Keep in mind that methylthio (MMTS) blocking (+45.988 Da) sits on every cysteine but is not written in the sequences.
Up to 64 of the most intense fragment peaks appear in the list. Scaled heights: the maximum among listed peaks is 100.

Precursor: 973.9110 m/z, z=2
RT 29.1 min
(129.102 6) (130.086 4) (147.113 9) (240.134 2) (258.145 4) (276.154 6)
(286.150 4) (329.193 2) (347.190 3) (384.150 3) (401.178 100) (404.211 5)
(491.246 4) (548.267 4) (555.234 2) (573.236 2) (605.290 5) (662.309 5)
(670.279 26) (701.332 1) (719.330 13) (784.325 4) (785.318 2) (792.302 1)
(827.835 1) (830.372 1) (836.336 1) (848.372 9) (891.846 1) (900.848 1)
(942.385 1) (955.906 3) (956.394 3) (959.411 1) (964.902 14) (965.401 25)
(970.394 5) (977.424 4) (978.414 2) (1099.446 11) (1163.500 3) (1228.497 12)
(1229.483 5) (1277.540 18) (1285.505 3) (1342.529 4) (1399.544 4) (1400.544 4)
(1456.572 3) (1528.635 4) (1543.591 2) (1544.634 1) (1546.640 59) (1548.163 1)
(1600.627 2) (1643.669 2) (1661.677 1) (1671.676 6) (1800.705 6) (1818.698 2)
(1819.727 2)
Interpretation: REDPGDNWEEGGGGSGAEK (prob. 99%)
Calculated mass: 1945.8038 Da; Precursor mass error: +1.9 ppm; Explained intensity: 93%; Backbone bonds with an ion: 15 of 18; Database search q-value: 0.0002; Protein: Protein CDV3 homolog (Cdv3, Q5XIM5); Taxon: Rattus norvegicus; Precursor neutral mass: 1945.807 Da; Residues whose order the peaks leave open: R1-E2, P4-D6
Assignments: {"401.178": "b3", "1546.640": "y16", "670.279": "b6", "965.401": "parent-NH3 2+", "1277.540": "y13", "964.902": "parent-H2O 2+", "719.330": "y9", "1228.497": "b10", "1099.446": "b9", "848.372": "y10", "147.113": "y1", "276.154": "y2", "129.102": "y1-H2O", "1800.705": "b18", "1671.676": "b17", "970.394": "b8", "404.211": "y4", "662.309": "y8", "605.290": "y7", "784.325": "b7", "977.424": "y11", "286.150": "b2", "1400.544": "b13 iso1", "258.145": "y2-H2O", "1399.544": "b13", "1528.635": "y16-H2O", "491.246": "y5", "548.267": "y6", "130.086": "y1-NH3", "1342.529": "b12", "1456.572": "b14", "1285.505": "b11", "347.190": "y3", "1163.500": "y12", "384.150": "b3-NH3", "1543.591": "b15", "1600.627": "b16", "1643.669": "y17-H2O", "891.846": "b18-H2O 2+", "959.411": "y11-H2O", "792.302": "b16-NH3 2+", "1661.677": "y17", "836.336": "b17 2+", "900.848": "b18 2+", "830.372": "y10-H2O"}

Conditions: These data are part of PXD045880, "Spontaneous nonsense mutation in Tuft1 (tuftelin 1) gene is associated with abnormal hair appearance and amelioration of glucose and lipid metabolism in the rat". The sample material stems from Rattus norvegicus. The sample: strain: BXH6 recombinant inbred; material: liver; genotype: Tuft1 nonsense mutant. Digest: trypsin. Spectra from Orbitrap Exploris 480, fragmentation method HCD.